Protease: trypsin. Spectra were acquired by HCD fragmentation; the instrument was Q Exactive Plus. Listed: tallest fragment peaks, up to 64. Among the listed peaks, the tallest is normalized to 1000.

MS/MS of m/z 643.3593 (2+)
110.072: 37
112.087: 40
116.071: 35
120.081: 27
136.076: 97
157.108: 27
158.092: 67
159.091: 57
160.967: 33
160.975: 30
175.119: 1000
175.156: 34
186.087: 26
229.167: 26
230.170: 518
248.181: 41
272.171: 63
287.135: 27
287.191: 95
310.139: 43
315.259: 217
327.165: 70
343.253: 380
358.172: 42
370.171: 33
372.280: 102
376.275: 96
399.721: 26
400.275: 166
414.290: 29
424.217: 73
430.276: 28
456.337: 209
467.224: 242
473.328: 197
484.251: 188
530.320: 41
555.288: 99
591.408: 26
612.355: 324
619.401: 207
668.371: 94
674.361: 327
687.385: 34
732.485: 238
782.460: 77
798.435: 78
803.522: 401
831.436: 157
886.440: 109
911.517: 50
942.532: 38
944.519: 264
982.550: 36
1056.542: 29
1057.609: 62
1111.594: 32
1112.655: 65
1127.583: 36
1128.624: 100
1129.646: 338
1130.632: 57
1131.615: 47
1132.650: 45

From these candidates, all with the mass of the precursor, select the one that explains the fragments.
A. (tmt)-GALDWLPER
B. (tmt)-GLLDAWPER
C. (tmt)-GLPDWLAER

C: (tmt)-GLPDWLAER.

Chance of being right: 99%
Peak annotations: 112.087 Imm-R-NH3 | 157.108 y1-H2O | 158.092 y1-NH3 | 159.091 Imm-W | 175.119 y1 | 230.170 cleaved tag | 287.135 y2-NH3 | 287.191 b1 | 358.172 y3-NH3 | 372.280 a2 | 400.275 b2 | 612.355 b4 | 674.361 y5 | 798.435 b5 | 886.440 y7 | 911.517 b6 | 982.550 b7 | 1111.594 b8
Further peaks fit a co-eluting peptide: (tmt)-ILYLAPPDR/2 at m/z 643.89, with 456.337 b2 | 484.251 y4 | 555.288 y5 | 619.401 b3 | 668.371 y6 | 732.485 b4 | 803.522 b5 | 831.436 y7 | 944.519 y8 | 1112.655 b8